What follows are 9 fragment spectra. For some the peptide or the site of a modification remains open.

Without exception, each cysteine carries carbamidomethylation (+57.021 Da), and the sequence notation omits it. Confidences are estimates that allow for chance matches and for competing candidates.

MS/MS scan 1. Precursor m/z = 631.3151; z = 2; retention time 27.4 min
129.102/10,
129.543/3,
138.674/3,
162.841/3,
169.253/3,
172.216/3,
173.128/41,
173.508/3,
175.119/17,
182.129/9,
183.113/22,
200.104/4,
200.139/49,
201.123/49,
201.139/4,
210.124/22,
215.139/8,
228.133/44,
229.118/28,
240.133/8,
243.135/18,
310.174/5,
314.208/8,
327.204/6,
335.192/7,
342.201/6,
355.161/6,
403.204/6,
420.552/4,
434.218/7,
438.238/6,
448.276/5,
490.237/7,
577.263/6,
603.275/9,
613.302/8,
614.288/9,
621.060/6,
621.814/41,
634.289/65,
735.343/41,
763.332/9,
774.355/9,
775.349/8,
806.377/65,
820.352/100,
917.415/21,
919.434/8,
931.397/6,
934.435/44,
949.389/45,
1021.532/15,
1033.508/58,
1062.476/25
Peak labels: y1 (175.119), y3 (434.218), y5 (634.289), y6 (735.343), y7 (806.377), y8 (934.435), y9 (1033.508), b2 (228.133), b3 (327.204), y8-NH3 (917.415), b2-H2O (210.124), b3-NH3 (310.174), b4-NH3 (438.238), a2 (200.139), precursor-H2O++ (621.814), internal QA (200.104)
Putative peptide: QVVQATAEQMR as its M+1 isotope, probability 0.85

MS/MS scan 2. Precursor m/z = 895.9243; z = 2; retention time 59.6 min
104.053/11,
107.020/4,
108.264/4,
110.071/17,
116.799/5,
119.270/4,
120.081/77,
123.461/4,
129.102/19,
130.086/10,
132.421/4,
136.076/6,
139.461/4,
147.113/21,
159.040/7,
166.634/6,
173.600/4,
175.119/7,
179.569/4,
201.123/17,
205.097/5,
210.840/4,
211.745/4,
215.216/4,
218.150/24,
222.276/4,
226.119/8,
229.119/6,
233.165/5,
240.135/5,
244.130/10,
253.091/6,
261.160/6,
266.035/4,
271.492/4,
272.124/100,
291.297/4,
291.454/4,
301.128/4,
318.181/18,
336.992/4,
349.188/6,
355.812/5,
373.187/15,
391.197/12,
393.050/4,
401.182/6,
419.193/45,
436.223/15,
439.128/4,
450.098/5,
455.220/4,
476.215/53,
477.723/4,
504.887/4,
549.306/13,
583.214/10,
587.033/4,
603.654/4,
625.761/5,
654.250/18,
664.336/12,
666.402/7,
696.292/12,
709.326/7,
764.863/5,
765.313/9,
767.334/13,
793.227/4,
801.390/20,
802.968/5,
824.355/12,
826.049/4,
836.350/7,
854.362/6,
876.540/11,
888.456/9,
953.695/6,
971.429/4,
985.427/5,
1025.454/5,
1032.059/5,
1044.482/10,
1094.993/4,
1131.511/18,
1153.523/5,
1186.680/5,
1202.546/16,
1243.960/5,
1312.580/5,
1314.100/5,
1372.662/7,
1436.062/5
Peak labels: y1 (147.113), y2 (218.150), y3 (349.188), y4 (436.223), y5 (549.306), y6 (664.336), y7 (801.390), y9 (1044.482), y10 (1131.511), y11 (1202.546), y13 (1372.662), b1 (159.040), b2 (272.124), b3 (419.193), b4 (476.215), y1-H2O (129.102), y1-NH3 (130.086), y2-NH3 (201.123), b3-H2O (401.182), a2 (244.130), a3 (391.197), internal FG (205.097), internal DL (229.119), internal LF-CO (233.165), internal HD (253.091), internal LF (261.160), internal LFG (318.181), immonium M (104.053), immonium H (110.071), immonium F (120.081)
Putative peptide: (carb)-DLFGLASNEHDLSMAK, probability 0.99

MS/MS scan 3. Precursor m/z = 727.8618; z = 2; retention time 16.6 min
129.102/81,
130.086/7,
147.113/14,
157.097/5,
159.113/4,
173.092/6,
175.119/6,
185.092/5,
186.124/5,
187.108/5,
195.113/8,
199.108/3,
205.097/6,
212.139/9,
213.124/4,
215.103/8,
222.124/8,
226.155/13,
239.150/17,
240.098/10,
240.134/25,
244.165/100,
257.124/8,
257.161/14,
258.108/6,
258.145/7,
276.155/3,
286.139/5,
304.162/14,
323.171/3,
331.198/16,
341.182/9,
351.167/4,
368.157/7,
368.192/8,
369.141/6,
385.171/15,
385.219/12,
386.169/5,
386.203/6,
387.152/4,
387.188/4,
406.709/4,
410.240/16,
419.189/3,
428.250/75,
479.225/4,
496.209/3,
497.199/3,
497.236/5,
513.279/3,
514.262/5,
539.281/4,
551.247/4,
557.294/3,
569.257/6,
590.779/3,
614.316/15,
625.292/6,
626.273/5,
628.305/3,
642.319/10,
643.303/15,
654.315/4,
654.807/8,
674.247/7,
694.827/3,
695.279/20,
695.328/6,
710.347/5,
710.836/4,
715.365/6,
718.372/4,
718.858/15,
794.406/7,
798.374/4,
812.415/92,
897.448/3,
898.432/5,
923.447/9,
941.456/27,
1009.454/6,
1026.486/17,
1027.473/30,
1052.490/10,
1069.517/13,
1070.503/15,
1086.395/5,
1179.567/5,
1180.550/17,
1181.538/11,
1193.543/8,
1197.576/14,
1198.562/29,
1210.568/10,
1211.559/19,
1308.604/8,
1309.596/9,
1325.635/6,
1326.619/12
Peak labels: y1 (147.113), y2 (244.165), y3 (331.198), y4 (428.250), y5 (557.294), y6 (614.316), y7 (715.365), y8 (812.415), y8++ (406.709), y9 (941.456), y10 (1070.503), y11 (1198.562), y12 (1326.619), b2 (257.161), b3 (385.219), b4 (514.262), b5 (643.303), b8 (898.432), b9 (1027.473), b11 (1211.559), b12 (1308.604), b12++ (654.807), y1-H2O (129.102), y1-NH3 (130.086), y2-H2O (226.155), y4-H2O (410.240), y5-H2O (539.281), y8-H2O (794.406), y9-H2O (923.447), y10-H2O (1052.490), y11-H2O (1180.550), y11-NH3 (1181.538), y11-H2O++ (590.779), y12-NH3 (1309.596), b2-H2O (239.150), b2-NH3 (240.134), b3-NH3 (368.192), b4-NH3 (497.236), b5-H2O (625.292), b5-NH3 (626.273), b9-H2O (1009.454), b11-H2O (1193.543), precursor-H2O++ (718.858), internal PS-CO (157.097), internal PS (185.092), internal PT (199.108), internal QQ (257.124), internal QQ(deam) (258.108), internal QQ(deam)E-H2O (369.141), internal EPTG (385.171), internal QQQ(deam) (386.169), internal QQ(deam)E (387.152), internal PTGEPS (569.257)
Putative peptide: KQQQ(deam)EPTGEPSPK, probability 0.60; or KQQ(deam)QEPTGEPSPK, probability 0.35

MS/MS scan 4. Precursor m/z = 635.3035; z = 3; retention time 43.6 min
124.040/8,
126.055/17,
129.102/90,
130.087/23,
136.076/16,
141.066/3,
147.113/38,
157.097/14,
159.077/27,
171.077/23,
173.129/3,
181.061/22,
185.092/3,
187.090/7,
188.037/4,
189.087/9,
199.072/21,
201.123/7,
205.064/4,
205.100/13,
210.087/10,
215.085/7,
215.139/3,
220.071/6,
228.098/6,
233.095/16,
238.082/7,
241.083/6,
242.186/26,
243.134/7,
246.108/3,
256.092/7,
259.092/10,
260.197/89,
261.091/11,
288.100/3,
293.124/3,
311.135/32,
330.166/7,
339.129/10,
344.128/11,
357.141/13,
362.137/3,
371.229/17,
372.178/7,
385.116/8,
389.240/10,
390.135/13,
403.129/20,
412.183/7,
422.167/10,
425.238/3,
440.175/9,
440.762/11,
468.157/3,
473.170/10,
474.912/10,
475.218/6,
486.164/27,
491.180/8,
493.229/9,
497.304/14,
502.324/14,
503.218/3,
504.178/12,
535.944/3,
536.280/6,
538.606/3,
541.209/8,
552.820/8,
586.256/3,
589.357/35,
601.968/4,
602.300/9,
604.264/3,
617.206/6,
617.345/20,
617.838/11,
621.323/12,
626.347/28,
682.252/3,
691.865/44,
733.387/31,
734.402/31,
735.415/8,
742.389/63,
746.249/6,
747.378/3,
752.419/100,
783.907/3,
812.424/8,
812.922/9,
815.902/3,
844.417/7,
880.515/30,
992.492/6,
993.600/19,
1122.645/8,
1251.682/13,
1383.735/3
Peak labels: y1 (147.113), y2 (260.197), y3 (389.240), y4 (502.324), y5 (589.357), y6 (752.419), y7 (880.515), y7++ (440.762), y8 (993.600), y8++ (497.304), y9 (1122.645), y10 (1251.682), y10++ (626.347), y11++ (691.865), y12++ (742.389), y13++ (815.902), y14++ (844.417), y1-H2O (129.102), y1-NH3 (130.087), y2-H2O (242.186), y3-H2O (371.229), y6-H2O (734.402), y9-H2O++ (552.820), y10-H2O++ (617.345), y10-NH3++ (617.838), y12-H2O++ (733.387), y13-CH4SO++ (783.907), y14-CH4SO++ (812.424), b2-H2O (199.072), b3-H2O (256.092), b4-CH4SO (357.141), b4-H2O (403.129), b5-H2O (504.178), a2 (189.087), a3 (246.108), internal SL-CO (173.129), internal SL (201.123), internal GM(ox) (205.064), internal TM-CO (205.100), internal TM-H2O (215.085), internal EL-CO (215.139), internal TM (233.095), internal EE-H2O (241.083), internal EL (243.134), internal EE (259.092), internal ME (261.091), internal SLE (330.166), internal TME-H2O (344.128), internal TME (362.137), internal EEL (372.178), internal MEE (390.135), internal TMEE (491.180), internal YSLE (493.229), internal MEEL (503.218), immonium Y (136.076), y14-CH4SO++ isotope (812.922)
Putative peptide: ESGM(ox)TMEELKYSLELK, probability 0.99

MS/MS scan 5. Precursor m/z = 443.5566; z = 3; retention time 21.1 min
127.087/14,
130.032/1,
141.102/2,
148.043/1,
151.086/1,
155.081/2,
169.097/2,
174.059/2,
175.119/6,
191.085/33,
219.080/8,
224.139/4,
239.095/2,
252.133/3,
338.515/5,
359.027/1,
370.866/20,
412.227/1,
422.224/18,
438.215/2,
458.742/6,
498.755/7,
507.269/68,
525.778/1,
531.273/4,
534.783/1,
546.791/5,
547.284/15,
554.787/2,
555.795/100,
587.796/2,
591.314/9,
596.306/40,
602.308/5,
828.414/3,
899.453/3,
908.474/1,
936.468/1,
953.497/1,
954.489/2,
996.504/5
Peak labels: y1 (175.119), y4 (531.273), y5 (602.308), y8++ (458.742), y9++ (507.269), y9+++ (338.515), y10++ (555.795), y10+++ (370.866), y11++ (591.314), b2 (219.080), y7-NH3 (828.414), y8-NH3 (899.453), y9-NH3 (996.504), y9-NH3++ (498.755), y10-H2O++ (546.791), y10-NH3++ (547.284), b2-CH4SO (155.081), b3-CH4SO (252.133), a2 (191.085), precursor-CH4SO+++ (422.224), internal AP-CO (141.102), internal AP (169.097), internal PASR (412.227)
Putative peptide: M(ox)APPASRAPQMR, probability 0.99

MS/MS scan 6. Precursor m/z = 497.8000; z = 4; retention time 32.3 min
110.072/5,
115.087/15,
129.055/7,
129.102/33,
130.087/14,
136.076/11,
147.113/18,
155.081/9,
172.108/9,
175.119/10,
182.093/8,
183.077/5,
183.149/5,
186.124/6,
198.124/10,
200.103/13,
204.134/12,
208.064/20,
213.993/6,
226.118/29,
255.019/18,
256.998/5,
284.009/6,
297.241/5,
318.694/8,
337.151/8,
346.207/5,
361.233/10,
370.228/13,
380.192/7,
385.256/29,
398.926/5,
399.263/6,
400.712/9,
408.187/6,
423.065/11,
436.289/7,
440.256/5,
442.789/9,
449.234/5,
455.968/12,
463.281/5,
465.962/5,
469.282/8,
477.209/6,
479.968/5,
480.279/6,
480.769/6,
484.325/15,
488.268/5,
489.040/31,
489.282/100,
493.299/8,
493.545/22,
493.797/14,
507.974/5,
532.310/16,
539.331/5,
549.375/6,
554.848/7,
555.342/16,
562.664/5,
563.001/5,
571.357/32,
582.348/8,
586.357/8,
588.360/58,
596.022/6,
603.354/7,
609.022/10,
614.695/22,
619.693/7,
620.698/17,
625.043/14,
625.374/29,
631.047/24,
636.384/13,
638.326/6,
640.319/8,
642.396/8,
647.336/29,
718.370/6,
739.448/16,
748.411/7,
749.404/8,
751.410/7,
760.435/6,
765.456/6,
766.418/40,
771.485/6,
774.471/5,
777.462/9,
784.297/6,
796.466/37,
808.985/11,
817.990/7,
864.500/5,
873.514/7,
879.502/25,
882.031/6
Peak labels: y1 (147.113), y2 (204.134), y7 (766.418), y8 (879.502), y8++ (440.256), y10++ (532.310), y14++ (774.471), y16++ (882.031), y16+++ (588.360), y17+++ (631.047), b2 (226.118), b8++ (463.281), b10++ (555.342), b15+++ (562.664), b17+++ (614.695), y1-H2O (129.102), y1-NH3 (130.087), y2-H2O (186.124), y7-H2O (748.411), y16-NH3++ (873.514), a2 (198.124), precursor-H2O++++ (493.299), precursor-NH3++++ (493.545), immonium Y (136.076), precursor-NH3++++ isotope (493.797), b15+++ isotope (563.001)
Putative peptide: PQSKSRKIAILGYRSVGK, probability 0.99

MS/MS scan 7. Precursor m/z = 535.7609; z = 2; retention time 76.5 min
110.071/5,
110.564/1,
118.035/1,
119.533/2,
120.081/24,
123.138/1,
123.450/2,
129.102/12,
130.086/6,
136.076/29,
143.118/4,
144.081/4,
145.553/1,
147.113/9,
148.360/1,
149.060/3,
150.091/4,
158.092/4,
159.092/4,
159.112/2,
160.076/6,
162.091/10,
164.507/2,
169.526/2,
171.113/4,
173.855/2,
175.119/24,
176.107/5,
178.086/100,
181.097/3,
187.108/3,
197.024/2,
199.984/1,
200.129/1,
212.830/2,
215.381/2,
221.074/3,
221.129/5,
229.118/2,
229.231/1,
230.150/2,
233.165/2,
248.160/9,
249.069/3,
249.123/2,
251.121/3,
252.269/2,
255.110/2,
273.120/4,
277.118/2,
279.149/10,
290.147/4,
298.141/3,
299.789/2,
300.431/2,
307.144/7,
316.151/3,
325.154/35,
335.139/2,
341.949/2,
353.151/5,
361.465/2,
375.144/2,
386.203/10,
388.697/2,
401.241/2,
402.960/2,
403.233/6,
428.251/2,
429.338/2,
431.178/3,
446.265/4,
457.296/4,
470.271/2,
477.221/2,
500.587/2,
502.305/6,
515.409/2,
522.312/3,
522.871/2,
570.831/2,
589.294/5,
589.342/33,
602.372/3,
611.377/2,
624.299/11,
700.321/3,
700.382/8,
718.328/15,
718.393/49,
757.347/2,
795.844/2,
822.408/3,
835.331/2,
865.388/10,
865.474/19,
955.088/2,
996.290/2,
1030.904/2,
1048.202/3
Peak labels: y1 (175.119), y2 (290.147), y3 (403.233), y4 (502.305), y5 (589.342), b2 (353.151), y1-NH3 (158.092), y2-NH3 (273.120), y3-NH3 (386.203), b2-H2O (335.139), a1 (178.086), a2 (325.154), internal SV-CO (159.112), internal SV (187.108), internal LD (229.118), internal FE-CO (249.123), internal FE (277.118), internal ESV-H2O (298.141), internal ESV (316.151), immonium F (120.081), immonium Y (136.076)
Putative peptide: (ac)-YFESVLDR, probability 0.99

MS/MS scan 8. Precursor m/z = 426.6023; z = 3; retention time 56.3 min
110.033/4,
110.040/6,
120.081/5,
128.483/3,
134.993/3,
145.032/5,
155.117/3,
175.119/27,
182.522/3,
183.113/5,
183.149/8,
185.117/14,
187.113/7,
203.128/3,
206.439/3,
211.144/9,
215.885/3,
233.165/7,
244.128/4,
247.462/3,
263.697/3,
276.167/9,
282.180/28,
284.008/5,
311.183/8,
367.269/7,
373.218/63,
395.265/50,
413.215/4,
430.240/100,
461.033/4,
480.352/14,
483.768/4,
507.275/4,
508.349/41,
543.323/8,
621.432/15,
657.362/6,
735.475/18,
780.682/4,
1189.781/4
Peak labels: y1 (175.119), y2 (276.167), y3 (373.218), y3++ (187.113), y4 (430.240), y5 (543.323), y6 (657.362), b2 (211.144), b4 (395.265), b5 (508.349), b6 (621.432), b7 (735.475), y4-NH3 (413.215), a2 (183.149), a4 (367.269), a5 (480.352), internal PIA (282.180)
Putative peptide: LPIAILNIGPTR, probability 0.98

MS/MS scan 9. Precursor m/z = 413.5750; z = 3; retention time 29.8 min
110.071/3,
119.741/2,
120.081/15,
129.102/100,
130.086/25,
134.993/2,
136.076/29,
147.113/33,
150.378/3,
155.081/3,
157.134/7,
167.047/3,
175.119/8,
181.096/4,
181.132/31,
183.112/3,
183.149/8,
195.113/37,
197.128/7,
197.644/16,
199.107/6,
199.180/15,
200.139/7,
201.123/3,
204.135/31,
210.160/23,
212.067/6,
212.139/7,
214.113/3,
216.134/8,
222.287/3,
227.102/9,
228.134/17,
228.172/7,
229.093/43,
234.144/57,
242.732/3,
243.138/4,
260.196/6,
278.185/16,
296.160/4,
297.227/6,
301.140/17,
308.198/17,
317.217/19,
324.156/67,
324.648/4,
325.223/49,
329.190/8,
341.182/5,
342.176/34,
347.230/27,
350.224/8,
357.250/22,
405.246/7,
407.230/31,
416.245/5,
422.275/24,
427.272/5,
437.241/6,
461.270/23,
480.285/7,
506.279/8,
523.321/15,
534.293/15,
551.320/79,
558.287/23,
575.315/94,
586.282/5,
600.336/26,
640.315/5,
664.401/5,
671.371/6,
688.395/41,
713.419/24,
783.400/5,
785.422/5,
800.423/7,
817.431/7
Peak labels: y1 (147.113), y2 (234.144), y3 (347.230), y4 (461.270), y5 (575.315), y6 (688.395), y7 (817.431), y9++ (506.279), b2 (228.172), b3 (325.223), b4 (422.275), b5 (551.320), b6 (664.401), y1-H2O (129.102), y1-NH3 (130.086), y2-H2O (216.134), y5-NH3 (558.287), y6-NH3 (671.371), y7-NH3 (800.423), b2-H2O (210.160), b3-NH3 (308.198), b4-NH3 (405.246), b5-NH3 (534.293), a3 (297.227), a5 (523.321), internal IS-H2O (183.112), internal PP (195.113), internal VP (197.128), internal PE-CO (199.107), internal LN-CO (200.139), internal IS (201.123), internal PE (227.102), internal LN (228.134), internal NN (229.093), internal PPE (324.156), internal LNN (342.176), internal PPEL (437.241)
Putative peptide: KVPPELNNISK, probability 0.99

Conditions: The analysed material came from Homo sapiens. Protease for the digest: trypsin. Fragmented by HCD.